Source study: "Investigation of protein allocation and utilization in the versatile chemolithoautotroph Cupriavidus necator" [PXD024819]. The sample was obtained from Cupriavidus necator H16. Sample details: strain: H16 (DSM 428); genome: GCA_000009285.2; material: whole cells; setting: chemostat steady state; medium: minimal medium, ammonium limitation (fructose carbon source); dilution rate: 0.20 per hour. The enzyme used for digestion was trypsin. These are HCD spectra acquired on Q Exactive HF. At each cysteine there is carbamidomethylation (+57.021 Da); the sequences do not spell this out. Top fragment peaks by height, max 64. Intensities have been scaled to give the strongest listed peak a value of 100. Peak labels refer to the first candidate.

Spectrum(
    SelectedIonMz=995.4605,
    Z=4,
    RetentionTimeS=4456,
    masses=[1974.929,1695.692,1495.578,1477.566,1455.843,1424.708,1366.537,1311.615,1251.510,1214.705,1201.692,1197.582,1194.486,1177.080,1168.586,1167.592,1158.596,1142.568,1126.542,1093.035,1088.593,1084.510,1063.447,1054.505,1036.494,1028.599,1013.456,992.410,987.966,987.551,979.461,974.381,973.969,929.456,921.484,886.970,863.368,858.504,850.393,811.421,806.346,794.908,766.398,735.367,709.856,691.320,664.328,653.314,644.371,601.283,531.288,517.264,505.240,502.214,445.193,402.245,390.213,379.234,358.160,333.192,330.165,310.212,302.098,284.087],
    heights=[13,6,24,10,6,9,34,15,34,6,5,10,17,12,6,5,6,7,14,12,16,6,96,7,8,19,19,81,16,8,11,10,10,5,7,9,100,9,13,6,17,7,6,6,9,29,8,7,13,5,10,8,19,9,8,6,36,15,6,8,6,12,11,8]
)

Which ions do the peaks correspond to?
284.087 [EDG-H2O internal] | 302.098 [EDG internal] | 310.212 [PIV internal] | 330.165 [SIE internal] | 333.192 [y2] | 358.160 [IED internal] | 390.213 [y3] | 445.193 [SIED internal] | 505.240 [y4] | 517.264 [b5] | 664.328 [b6] | 691.320 [y5] | 735.367 [b7] | 806.346 [y6] | 850.393 [b8] | 863.368 [y7] | 979.461 [b17-NH3^2+] | 987.966 [b17^2+] | 992.410 [y8] | 1013.456 [b9] | 1036.494 [b18^2+] | 1063.447 [y9] | 1093.035 [b19^2+] | 1126.542 [b10] | 1142.568 [b20^2+] | 1177.080 [b21-H2O^2+] | 1194.486 [y10] | 1197.582 [b11] | 1251.510 [y11] | 1311.615 [b12] | 1366.537 [y12] | 1424.708 [b13] | 1477.566 [y13-H2O] | 1495.578 [y13] | 1695.692 [y15] | 1974.929 [b17]

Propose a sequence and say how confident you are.
1. LSSTQFADYLANLCDKFPIVSIEDGMAEGDWDGWK | almost certain

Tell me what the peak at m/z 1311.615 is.
Assignment for m/z 1311.615: b12, i.e. the first 12 residues (LSSTQFADYLAN), charge 1+.

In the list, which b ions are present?
b5, b6, b7, b8, b9, b10, b11, b12, b13, b17, b18, b19 and b20.

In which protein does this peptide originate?
Enolase (eno, Q0KCE2), residues 265 to 299.